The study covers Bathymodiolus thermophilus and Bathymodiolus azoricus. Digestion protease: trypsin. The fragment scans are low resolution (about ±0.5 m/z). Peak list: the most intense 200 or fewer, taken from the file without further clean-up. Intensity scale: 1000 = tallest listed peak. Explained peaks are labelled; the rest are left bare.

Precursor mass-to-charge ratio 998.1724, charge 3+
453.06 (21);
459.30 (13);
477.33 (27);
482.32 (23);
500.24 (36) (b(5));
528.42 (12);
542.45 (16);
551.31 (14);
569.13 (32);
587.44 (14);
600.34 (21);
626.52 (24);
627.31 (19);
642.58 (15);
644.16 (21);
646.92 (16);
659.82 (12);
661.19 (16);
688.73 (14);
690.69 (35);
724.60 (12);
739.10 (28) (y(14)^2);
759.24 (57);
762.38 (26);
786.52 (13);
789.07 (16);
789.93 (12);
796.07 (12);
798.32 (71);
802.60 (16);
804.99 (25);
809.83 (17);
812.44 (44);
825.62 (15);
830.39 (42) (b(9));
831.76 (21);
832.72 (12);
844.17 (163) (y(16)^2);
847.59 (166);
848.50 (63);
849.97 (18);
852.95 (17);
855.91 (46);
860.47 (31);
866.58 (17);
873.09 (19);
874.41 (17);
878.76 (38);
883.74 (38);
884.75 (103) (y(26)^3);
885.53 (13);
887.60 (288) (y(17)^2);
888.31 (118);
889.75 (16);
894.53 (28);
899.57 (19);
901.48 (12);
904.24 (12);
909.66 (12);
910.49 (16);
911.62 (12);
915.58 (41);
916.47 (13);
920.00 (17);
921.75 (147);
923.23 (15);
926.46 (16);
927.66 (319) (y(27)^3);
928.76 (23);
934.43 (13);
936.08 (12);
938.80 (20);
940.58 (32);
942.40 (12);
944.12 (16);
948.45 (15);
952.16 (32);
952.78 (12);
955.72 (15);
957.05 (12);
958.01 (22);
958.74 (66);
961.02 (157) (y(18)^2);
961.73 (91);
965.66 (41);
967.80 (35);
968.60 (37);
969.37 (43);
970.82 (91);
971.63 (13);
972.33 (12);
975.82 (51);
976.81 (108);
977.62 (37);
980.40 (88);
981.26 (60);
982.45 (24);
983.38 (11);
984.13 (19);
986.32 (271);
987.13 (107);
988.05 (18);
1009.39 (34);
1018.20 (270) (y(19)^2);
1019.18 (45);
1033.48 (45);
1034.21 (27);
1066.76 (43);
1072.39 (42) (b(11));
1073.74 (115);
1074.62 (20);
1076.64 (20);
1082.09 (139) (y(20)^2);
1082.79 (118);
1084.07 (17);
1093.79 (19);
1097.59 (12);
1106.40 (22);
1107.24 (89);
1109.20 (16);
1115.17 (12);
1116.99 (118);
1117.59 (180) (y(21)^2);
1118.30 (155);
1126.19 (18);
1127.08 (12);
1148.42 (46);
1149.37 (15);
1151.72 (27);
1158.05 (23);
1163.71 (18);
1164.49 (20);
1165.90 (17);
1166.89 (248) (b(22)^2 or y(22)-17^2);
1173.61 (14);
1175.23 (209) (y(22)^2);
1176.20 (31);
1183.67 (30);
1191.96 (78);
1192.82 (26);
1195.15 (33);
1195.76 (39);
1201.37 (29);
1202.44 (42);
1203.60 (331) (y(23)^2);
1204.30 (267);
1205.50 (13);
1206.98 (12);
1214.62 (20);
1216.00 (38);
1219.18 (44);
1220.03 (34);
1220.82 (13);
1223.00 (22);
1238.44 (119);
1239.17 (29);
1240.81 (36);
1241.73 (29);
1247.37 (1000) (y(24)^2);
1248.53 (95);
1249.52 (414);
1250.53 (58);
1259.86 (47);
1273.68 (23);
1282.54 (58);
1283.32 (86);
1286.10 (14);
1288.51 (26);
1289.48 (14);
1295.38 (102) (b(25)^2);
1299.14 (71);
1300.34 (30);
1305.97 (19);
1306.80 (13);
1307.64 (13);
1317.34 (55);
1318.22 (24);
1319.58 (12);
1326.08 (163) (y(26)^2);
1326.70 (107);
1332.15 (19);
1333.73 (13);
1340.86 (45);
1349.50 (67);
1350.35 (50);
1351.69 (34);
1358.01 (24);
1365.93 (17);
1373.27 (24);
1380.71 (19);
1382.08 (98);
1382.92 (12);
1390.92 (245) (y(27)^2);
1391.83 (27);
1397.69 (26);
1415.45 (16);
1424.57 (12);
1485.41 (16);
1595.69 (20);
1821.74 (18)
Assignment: VIESASGDAQNFSPLTETELNKLGSGSIK
Posterior probability: 0.99
Molecular formula: C128H210N34O48 | Theoretical neutral mass: 2991.5037 Da | Mass error: -2.8 ppm | Matched intensity: 37% | Cleavages seen: 13 of 28 | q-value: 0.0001